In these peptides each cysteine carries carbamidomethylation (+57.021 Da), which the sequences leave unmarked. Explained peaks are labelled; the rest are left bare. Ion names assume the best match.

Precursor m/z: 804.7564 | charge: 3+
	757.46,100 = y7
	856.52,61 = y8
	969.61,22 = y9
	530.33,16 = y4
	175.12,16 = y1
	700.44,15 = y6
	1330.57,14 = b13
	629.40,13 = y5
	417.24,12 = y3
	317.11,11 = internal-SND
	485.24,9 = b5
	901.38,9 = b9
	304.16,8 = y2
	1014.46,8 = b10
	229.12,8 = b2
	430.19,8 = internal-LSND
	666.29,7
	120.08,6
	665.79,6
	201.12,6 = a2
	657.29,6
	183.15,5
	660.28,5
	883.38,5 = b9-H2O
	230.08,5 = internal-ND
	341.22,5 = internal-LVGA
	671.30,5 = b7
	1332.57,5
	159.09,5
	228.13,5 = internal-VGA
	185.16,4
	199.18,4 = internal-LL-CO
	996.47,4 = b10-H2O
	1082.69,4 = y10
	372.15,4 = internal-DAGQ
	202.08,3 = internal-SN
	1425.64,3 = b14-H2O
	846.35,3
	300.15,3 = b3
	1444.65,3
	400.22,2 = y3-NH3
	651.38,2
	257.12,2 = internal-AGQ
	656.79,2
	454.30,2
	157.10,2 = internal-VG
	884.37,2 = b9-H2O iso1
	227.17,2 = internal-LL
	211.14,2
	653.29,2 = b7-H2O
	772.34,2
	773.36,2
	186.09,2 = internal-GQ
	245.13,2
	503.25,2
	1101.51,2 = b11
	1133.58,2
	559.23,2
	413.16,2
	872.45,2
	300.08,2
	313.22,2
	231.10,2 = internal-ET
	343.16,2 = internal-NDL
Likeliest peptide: LDAGQGETELSNDLLVGAVLLER
Probability: 0.99
Modifications: none; Theoretical neutral mass: 2411.2544 Da; Matched intensity: 83%; Bonds covered: 17 of 22; Protein's organism: Mycobacterium tuberculosis; Neutral mass: 2411.247 Da; Order taken from the database: L1-D2, G4-Q5, G6-E7, T8-E9, N12-D13

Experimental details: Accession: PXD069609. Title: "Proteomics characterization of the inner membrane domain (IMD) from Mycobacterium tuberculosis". Organism(s): Mycobacterium tuberculosis TBR27. Recorded for this sample: material: inner membrane domain fraction; medium: Middlebrook 7H9 with OADC. The proteins underwent trypsin digestion. Spectrometer: Q Exactive.